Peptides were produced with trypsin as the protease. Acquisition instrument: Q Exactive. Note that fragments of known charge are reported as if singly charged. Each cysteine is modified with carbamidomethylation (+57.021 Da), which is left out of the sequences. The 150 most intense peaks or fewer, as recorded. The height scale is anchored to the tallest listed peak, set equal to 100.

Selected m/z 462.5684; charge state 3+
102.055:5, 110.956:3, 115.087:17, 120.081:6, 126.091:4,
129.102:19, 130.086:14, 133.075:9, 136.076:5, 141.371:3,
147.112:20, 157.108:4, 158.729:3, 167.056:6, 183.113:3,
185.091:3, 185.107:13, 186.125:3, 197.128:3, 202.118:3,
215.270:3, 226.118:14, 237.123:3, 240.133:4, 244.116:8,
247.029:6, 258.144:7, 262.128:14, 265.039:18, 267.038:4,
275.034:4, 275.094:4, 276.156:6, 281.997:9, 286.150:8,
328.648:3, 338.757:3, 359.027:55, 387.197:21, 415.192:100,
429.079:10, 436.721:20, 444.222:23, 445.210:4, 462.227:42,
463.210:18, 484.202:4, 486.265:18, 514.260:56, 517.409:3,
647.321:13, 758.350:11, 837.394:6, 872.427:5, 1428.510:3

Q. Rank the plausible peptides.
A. REEVPQEEIEK
Probability: 99%

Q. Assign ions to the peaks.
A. y1 (147.11), y2 (276.16), y5 (647.32), y7 (872.43), y7^2 (436.72), b2 (286.15), b3 (415.19), b4 (514.26), y1-H2O (129.10), y1-NH3 (130.09), y2-H2O (258.14), y6-NH3 (758.35), a3 (387.20), a4 (486.27), int. VP (197.13), int. PQ (226.12), int. PQEE (484.20), E immonium (102.06)

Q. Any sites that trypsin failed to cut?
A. Count: 1. Location: after R1.

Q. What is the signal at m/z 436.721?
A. The annotation at m/z 436.721 is y7^2, which stands for the last 7 residues (PQEEIEK), charge 2+.